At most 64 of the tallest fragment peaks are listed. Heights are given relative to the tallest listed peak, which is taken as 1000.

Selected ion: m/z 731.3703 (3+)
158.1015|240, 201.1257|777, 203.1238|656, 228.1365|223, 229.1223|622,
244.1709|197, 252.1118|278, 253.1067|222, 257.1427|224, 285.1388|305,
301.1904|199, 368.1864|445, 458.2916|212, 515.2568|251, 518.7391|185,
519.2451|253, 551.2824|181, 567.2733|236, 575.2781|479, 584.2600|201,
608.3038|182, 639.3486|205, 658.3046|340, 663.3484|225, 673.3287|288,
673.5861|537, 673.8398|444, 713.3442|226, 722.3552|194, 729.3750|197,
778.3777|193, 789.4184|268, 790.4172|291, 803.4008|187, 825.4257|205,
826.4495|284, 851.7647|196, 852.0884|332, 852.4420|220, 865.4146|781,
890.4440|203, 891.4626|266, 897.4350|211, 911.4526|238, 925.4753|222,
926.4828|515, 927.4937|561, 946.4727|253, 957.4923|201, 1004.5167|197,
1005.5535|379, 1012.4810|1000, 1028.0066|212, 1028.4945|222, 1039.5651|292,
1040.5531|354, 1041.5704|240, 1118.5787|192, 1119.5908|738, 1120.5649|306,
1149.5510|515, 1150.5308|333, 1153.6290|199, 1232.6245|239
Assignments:
m/z 244.1709: y2 +PK
m/z 301.1904: y3 +G
m/z 663.3484: y6 +QFS
m/z 778.3777: y7 +D
m/z 865.4146: y8 +S
m/z 1012.4810: y9 +F
m/z 1149.5510: y10 +H
m/z 575.2781: y10(2+)
m/z 946.4727: y17(2+)
m/z 1028.0066: y18(2+) +Y
Proposed peptide: HYADKIESVHFSDQFSGPK 85%
Modified residues: none | Formula: C99H142N26O31 | Monoisotopic mass: 2191.0334 Da | Explained intensity: 20% | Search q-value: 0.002 | From protein: PAT complex subunit CCDC47 (CCDC47, Q96A33) | Residues the ladder does not order: A3-V9, Q14-S16, P18-K19

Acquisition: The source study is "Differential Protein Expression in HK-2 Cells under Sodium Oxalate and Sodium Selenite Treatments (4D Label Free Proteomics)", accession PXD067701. The sample derives from Homo sapiens. Conditions of this sample: strain: HK-2; material: cells; treatment: sodium oxalate. Peptides were produced with trypsin as the protease. The peptide ions were fragmented by HCD; the mass spectrometer was Q Exactive.